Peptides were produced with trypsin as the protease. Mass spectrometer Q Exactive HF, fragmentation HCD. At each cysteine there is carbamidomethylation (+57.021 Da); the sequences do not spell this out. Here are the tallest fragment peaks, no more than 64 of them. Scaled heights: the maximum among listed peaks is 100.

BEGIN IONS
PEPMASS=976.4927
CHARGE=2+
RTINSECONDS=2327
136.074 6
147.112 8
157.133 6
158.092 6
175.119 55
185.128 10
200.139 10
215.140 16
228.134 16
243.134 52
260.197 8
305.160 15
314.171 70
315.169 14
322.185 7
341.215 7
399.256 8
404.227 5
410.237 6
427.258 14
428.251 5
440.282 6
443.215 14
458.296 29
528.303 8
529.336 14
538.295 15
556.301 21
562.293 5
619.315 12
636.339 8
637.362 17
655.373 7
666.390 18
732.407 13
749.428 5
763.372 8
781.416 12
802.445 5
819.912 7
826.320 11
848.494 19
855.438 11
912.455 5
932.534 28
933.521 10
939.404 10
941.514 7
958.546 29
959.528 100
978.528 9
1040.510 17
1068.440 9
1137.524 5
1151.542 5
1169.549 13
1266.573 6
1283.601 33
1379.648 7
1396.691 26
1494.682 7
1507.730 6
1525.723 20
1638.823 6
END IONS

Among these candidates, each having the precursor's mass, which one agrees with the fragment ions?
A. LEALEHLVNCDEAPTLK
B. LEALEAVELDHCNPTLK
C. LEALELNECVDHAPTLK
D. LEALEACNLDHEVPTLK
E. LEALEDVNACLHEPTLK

The answer is C. Matched b and y ions stand at 15 for A, 14 for B, 21 for C, 15 for D and 14 for E.

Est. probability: 99%
Ion assignments: 147.112 y1, 157.133 int AL-CO, 185.128 int AL, 200.139 int LN-CO, 215.140 a2, 228.134 int LN, 243.134 b2, 260.197 y2, 314.171 b3, 427.258 b4, 440.282 y4-H2O, 443.215 int EALE, 458.296 y4, 528.303 a5, 529.336 y5, 538.295 b5-H2O, 556.301 b5, 666.390 y6, 763.372 y13++, 781.416 y7, 819.912 y14++, 855.438 y15++, 912.455 b8, 1040.510 y9, 1151.542 y10-H2O, 1169.549 y10, 1266.573 y11-NH3, 1283.601 y11, 1379.648 y12-NH3, 1396.691 y12, 1494.682 b13, 1507.730 y13-H2O, 1525.723 y13, 1638.823 y14